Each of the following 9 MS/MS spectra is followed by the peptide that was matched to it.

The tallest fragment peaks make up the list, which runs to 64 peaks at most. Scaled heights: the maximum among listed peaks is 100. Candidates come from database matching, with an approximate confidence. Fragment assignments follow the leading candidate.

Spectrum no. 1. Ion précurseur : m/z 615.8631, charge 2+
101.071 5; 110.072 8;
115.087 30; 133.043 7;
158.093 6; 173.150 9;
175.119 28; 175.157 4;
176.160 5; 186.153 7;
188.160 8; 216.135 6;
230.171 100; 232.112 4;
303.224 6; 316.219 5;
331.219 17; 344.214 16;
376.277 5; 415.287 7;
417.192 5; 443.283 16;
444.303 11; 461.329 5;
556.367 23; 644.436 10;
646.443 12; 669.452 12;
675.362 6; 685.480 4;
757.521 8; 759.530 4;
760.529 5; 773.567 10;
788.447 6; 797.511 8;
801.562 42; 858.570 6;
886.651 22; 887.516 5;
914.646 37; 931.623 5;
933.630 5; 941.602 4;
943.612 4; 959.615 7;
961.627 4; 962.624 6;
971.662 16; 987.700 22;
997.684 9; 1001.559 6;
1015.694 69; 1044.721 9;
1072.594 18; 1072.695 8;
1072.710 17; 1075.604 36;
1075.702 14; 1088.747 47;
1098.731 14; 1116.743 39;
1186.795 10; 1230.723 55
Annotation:
imm(Q): 101.07
imm(C(cam)): 133.04
y1-NH3: 158.09
y1: 175.12
intact tag: 230.17
a1: 316.22
b1: 344.21
a2: 415.29
y3-NH3: 417.19
b2: 443.28
b3: 556.37
b4: 669.45
y5: 675.36
y6: 788.45
b5: 797.51
y7: 887.52
precursor: 1230.72
Call: [TMT6plex]-NVILQC[Carbamidomethyl]VR
How sure: 90%
Precursor error: -0.1 ppm | Source protein: FMR1-interacting protein NUFIP1 (NUFIP1, Q9UHK0) | Location: 468-475

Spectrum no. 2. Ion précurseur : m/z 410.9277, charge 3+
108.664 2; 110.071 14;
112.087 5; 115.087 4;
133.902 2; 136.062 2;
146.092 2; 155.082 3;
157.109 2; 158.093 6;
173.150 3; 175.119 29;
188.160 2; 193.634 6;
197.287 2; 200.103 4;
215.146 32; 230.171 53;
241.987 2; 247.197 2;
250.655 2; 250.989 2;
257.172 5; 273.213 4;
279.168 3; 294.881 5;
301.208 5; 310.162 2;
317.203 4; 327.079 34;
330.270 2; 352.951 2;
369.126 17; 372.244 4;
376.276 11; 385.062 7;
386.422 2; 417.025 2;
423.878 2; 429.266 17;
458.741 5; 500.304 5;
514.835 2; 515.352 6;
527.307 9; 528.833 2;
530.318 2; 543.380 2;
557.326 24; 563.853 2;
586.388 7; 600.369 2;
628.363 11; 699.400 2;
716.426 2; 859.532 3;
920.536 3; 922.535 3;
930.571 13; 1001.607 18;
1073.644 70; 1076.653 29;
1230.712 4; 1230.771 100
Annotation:
imm(R-NH3): 112.09
y1-H2O: 157.11
y1-NH3: 158.09
y1: 175.12
internal-AGA: 200.10
intact tag: 230.17
a1: 273.21
b1: 301.21
b2: 372.24
b3: 429.27
b4: 500.30
y2-NH3: 515.35
b8++: 528.83
b5: 557.33
y3-NH3: 586.39
a6: 600.37
b6: 628.36
b7: 699.40
y7: 859.53
y8: 930.57
precursor: 1230.77
Call: [TMT6plex]-AAGAGAAK[TMT6plex]R
How sure: 99%
Precursor error: +0.2 ppm | Source protein: Histone H1.5 (H1-5, P16401) | Location: 28-36

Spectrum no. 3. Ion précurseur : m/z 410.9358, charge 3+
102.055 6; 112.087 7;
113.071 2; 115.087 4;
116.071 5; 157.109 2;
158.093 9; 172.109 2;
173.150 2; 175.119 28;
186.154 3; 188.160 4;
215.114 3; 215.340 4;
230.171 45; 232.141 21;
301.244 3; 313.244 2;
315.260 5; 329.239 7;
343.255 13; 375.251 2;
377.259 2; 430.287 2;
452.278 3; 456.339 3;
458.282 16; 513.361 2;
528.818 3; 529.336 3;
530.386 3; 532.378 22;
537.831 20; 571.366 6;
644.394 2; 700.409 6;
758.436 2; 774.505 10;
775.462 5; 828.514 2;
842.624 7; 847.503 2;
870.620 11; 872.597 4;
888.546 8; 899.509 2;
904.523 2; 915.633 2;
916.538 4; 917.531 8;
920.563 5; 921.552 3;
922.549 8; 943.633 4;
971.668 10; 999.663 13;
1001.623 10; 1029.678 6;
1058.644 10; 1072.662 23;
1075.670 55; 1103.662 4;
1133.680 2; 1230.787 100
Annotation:
imm(E): 102.06
imm(R-NH3): 112.09
y1-H2O: 157.11
y1-NH3: 158.09
y1: 175.12
y2-NH3: 215.11
intact tag: 230.17
y2: 232.14
a1: 315.26
b1: 343.26
b2: 456.34
b3: 513.36
y5-NH3: 758.44
y5: 775.46
a4: 842.62
b4: 870.62
y6: 888.55
a5: 971.67
b5: 999.66
Call: [TMT6plex]-LIGK[TMT6plex]EGR
How sure: 99%
Precursor error: -0.5 ppm

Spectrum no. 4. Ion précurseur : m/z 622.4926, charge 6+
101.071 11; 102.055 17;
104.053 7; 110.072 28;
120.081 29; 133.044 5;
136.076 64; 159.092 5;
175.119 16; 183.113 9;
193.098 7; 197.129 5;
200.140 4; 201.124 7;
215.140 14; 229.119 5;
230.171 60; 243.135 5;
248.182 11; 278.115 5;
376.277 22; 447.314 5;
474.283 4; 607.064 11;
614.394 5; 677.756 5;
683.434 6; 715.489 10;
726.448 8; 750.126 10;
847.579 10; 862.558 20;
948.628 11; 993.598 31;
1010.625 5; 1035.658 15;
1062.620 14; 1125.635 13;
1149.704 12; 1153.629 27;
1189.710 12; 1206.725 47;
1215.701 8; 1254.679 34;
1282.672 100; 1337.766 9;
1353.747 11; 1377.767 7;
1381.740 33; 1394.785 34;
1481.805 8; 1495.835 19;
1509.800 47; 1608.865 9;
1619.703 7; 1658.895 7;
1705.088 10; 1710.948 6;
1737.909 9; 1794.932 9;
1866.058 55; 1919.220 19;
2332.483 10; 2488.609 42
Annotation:
imm(Q): 101.07
imm(E): 102.06
imm(M): 104.05
imm(F): 120.08
imm(C(cam)): 133.04
imm(Y): 136.08
internal-EV-CO: 201.12
internal-EV: 229.12
intact tag: 230.17
internal-YN: 278.12
y1: 376.28
b2: 715.49
y3: 847.58
b3: 862.56
y4: 948.63
b4: 993.60
y5: 1035.66
a5: 1125.64
y6: 1149.70
b5: 1153.63
y7: 1206.73
a6: 1254.68
b6: 1282.67
y8: 1337.77
a7: 1353.75
y9-NH3: 1377.77
b7: 1381.74
y9: 1394.79
a8: 1481.81
y10: 1495.84
b8: 1509.80
b9: 1608.87
y11: 1658.90
b10: 1737.91
b11: 1794.93
Call: [TMT6plex]-QK[TMT6plex]FMC[Carbamidomethyl]EVQVEGYNYTGMGNSTNK[TMT6plex]K[TMT6plex]
How sure: 99%
Precursor error: -0.4 ppm | Source protein: ATP-dependent RNA helicase A (DHX9, Q08211) | Location: 32-55

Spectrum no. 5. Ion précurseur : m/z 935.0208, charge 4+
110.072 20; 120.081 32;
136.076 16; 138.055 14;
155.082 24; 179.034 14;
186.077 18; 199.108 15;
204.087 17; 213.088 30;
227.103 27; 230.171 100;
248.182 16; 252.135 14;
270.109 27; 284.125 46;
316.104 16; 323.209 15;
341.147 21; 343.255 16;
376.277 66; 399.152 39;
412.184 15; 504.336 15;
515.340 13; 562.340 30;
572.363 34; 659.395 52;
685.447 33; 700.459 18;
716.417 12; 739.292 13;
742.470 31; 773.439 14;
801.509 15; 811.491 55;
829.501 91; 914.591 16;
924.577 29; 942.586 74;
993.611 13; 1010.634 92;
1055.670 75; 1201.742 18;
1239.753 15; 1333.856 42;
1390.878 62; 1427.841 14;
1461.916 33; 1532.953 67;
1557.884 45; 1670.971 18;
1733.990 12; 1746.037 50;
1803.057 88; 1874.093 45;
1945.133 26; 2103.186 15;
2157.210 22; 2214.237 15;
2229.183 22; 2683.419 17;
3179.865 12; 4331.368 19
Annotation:
internal-GP: 155.08
internal-PE-CO: 199.11
internal-PD: 213.09
internal-PE: 227.10
intact tag: 230.17
internal-GPD: 270.11
internal-PEG: 284.13
internal-DAGP: 341.15
b1: 343.26
y1: 376.28
internal-PEGD: 399.15
internal-PDAAG: 412.18
b3: 515.34
b4: 572.36
b5: 685.45
y4: 700.46
b6: 742.47
a7: 801.51
b7-H2O: 811.49
b7: 829.50
a8: 914.59
b8-H2O: 924.58
b8: 942.59
y7-NH3: 993.61
y7: 1010.63
b9: 1055.67
y10: 1333.86
y11: 1390.88
y12: 1461.92
y13: 1532.95
Call: [TMT6plex]-LTAGLGSLIPEGDAGPDAAGPDAAGPLLPGRPQVK[TMT6plex]
How sure: 90%
Precursor error: -0.6 ppm | Source protein: Carboxypeptidase D (CPD, O75976) | Location: 99-133

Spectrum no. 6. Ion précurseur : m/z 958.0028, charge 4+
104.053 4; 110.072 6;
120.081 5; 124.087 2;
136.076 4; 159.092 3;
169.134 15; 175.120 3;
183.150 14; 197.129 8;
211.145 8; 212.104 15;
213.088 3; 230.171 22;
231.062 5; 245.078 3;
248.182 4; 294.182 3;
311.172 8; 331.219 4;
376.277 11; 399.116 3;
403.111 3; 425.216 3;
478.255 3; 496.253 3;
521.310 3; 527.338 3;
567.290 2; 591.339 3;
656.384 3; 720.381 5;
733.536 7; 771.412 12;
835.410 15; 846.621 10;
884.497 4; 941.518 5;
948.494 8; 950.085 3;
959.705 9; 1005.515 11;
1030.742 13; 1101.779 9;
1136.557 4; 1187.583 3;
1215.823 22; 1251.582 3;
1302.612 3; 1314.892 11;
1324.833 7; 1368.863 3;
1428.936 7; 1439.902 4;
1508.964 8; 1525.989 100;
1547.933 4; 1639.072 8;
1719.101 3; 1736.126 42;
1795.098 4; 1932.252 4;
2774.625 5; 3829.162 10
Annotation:
imm(M): 104.05
internal-PV-CO: 169.13
internal-PL-CO: 183.15
internal-PV: 197.13
internal-PL: 211.15
internal-PN: 212.10
internal-DP: 213.09
intact tag: 230.17
internal-DD: 231.06
internal-ED: 245.08
internal-PVP: 294.18
internal-PNV: 311.17
b1: 331.22
y1: 376.28
internal-GDDD: 403.11
internal-PNVN: 425.22
b2: 478.26
internal-PNVNA: 496.25
internal-PLPNV: 521.31
b3-CH4SO: 527.34
internal-PNVNAA: 567.29
b3: 591.34
b4-CH4SO: 656.38
b4: 720.38
y2: 733.54
b5-CH4SO: 771.41
b5: 835.41
y3: 846.62
b6-CH4SO: 884.50
b7-CH4SO: 941.52
b6: 948.49
y4: 959.71
b7: 1005.52
y5: 1030.74
y6: 1101.78
b8: 1136.56
b9-CH4SO: 1187.58
y7: 1215.82
b9: 1251.58
b10-CH4SO: 1302.61
y8: 1314.89
y9: 1428.94
y10-NH3: 1508.96
y10: 1525.99
y11: 1639.07
y12-NH3: 1719.10
y12: 1736.13
y14: 1932.25
Call: [TMT6plex]-TM[Oxidation]LEDLGMDDEGDDDPVPLPNVNAAILK[TMT6plex]K[TMT6plex]
How sure: 99%
Precursor error: +1.0 ppm | Source protein: S-phase kinase-associated protein 1 (SKP1, P63208) | Location: 29-57

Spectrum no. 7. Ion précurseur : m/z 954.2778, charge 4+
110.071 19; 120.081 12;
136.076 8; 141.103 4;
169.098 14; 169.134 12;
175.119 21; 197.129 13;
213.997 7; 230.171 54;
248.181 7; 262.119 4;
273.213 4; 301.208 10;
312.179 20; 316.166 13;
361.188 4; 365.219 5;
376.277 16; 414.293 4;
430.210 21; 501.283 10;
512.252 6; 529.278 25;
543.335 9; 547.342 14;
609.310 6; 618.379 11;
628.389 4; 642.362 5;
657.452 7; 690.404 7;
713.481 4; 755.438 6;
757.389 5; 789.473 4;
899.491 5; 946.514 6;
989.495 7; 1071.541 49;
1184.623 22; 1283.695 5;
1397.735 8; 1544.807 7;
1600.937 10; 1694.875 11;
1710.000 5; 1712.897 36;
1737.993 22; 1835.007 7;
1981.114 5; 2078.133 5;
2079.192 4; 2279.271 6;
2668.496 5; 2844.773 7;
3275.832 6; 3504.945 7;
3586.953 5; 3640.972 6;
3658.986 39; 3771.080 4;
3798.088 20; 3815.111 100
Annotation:
imm(H): 110.07
imm(F): 120.08
y1: 175.12
intact tag: 230.17
a1: 273.21
b1: 301.21
y2: 312.18
y6-H2O++: 361.19
b2: 414.29
b3: 543.34
b4: 690.40
b5: 789.47
y13: 1737.99
b12: 1835.01
Call: [TMT6plex]-ALEFVQTESQK[TMT6plex]DLEITK[TMT6plex]ENLAQAVEHR
How sure: 90%
Precursor error: -1.6 ppm | Source protein: Golgin subfamily B member 1 (GOLGB1, Q14789) | Location: 2044-2070

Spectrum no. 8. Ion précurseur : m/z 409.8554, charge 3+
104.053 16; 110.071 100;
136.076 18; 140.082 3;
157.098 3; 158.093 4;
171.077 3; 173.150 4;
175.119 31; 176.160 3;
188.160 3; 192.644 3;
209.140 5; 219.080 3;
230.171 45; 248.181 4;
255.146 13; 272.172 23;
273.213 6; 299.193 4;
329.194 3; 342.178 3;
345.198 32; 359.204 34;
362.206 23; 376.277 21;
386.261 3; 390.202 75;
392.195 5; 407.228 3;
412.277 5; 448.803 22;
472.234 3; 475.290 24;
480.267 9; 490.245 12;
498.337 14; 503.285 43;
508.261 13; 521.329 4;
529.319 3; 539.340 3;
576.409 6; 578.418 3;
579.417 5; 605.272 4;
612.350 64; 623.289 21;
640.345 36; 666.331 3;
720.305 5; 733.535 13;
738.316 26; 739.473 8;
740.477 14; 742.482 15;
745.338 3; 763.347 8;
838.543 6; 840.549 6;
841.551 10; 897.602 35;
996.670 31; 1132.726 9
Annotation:
imm(M): 104.05
imm(Y): 136.08
y1-NH3: 158.09
y1: 175.12
intact tag: 230.17
y2-NH3: 255.15
y2: 272.17
y3-NH3: 342.18
b1: 345.20
y3: 359.20
y4-H2O: 472.23
a2: 480.27
y4: 490.25
b2: 508.26
y5: 605.27
b3: 623.29
y6: 720.31
b4: 738.32
Call: [TMT6plex]-DYDDMSPR
How sure: 99%
Precursor error: +0.3 ppm | Source protein: Heterogeneous nuclear ribonucleoprotein K (HNRNPK, P61978) | Location: 279-286

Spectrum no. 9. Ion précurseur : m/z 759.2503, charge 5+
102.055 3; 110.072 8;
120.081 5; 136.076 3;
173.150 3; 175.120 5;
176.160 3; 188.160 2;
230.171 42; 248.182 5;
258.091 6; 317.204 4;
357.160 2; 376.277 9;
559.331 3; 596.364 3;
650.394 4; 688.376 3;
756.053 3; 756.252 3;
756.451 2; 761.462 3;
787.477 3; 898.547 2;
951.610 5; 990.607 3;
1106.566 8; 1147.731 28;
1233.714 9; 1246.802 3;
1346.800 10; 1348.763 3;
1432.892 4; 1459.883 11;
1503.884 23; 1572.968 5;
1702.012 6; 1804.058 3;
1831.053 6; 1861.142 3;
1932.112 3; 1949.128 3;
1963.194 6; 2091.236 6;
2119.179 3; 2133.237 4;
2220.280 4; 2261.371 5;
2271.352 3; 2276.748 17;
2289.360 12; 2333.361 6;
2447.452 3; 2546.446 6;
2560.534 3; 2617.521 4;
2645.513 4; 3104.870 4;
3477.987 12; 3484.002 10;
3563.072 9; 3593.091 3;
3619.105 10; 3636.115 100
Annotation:
imm(E): 102.06
intact tag: 230.17
b1: 317.20
internal-PC[Carbamidomethyl]V: 357.16
y1: 376.28
b3: 559.33
b4: 688.38
y4: 951.61
y6: 1147.73
b7: 1233.71
y7: 1246.80
b8: 1346.80
b9: 1459.88
y9: 1503.88
b10: 1572.97
b11: 1702.01
b12: 1831.05
y10: 1861.14
b13: 1932.11
y12: 2091.24
y13: 2220.28
a14: 2261.37
b14-H2O: 2271.35
b14: 2289.36
y14: 2333.36
b16: 2546.45
a17: 2617.52
b17: 2645.51
y19: 3104.87
Call: [TMT6plex]-SLEETSK[TMT6plex]LIIEETK[TMT6plex]PC[Carbamidomethyl]VPVSMK[TMT6plex]K[TMT6plex]
How sure: 99%
Precursor error: -0.4 ppm | Source protein: Ankyrin-3 (ANK3, Q12955) | Location: 4306-4328

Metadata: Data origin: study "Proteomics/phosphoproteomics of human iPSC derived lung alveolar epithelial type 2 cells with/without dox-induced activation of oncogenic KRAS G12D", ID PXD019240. Species: Homo sapiens. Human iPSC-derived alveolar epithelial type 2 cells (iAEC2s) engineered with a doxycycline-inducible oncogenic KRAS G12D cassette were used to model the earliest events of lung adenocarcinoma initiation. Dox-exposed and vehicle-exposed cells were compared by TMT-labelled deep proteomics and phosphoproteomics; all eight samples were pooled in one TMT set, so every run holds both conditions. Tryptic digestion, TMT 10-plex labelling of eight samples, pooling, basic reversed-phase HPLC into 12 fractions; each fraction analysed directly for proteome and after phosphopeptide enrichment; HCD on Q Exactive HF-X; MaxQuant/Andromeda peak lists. Digested with trypsin. Tandem mass spectra were obtained on Q Exactive HF-X. These are deconvoluted peaks, so an ion of higher charge, the precursor included, can appear at its 1+ m/z.